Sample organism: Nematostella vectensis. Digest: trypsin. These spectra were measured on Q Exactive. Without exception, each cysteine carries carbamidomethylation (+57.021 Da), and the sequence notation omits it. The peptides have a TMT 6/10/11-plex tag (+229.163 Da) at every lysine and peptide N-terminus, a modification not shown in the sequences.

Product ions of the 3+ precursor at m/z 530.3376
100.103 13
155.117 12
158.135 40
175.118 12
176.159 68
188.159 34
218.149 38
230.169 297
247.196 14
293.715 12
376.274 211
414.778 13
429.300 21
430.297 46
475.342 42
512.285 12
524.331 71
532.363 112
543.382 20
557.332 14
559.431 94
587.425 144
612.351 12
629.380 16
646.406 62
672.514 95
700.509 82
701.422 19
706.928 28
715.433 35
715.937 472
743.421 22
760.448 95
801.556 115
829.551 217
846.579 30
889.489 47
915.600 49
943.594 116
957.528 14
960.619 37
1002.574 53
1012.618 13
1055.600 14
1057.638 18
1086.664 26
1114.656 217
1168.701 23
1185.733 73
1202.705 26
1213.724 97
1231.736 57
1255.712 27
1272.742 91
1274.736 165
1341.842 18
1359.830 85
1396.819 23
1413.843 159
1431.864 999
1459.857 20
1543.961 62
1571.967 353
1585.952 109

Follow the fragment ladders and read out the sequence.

Precursor neutral mass is 1587.991 Da (m/z 530.3376, charge state 3+).

Start at 19.018 (water plus a proton) and follow the y series from the C-terminus:
y1 376.274: +357.256 = K(+229.16)
y2 475.342: +99.068 = V
y3 532.363: +57.021 = G
y4 646.406: +114.043 = N
y5 760.448: +114.042 = N
y6 889.489: +129.041 = E
y7 1002.574: +113.085 = L/I
Last y -> MH+ (whole peptide): 586.42 = K(+229.16) with the terminal +229.16

b fragments, read from the N-terminus, starting with one proton (1.007):
b1 587.425: +586.418 = K(+229.16) with the terminal +229.16
b2 700.509: +113.084 = L/I
b3 829.551: +129.042 = E
b4 943.594: +114.043 = N
b5 1057.638: +114.044 = N
b6 1114.656: +57.018 = G
b7 1213.724: +99.068 = V
MH+ - H2O - last b ion: 357.26 = K(+229.16)

The sequence assigned to this spectrum is KLENNGVK, and its computed mass is 1587.992 Da. The mass differences alone cannot distinguish L from I.

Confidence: very strong, 99%
Peaks accounted for: 230.17 cleaved tag, 376.27 y1+, 475.34 y2+, 524.33 parent-H2O+++, 532.36 y3+, 559.43 a1+, 587.43 b1+, 629.38 y4-NH3+, 646.41 y4+, 672.51 a2+, 700.51 b2+, 743.42 y5-NH3+, 760.45 y5+, 801.56 a3+, 829.55 b3+, 889.49 y6+, 915.60 a4+, 943.59 b4+, 1002.57 y7+, 1057.64 b5+, 1086.66 a6+, 1114.66 b6+, 1185.73 a7+, 1213.72 b7+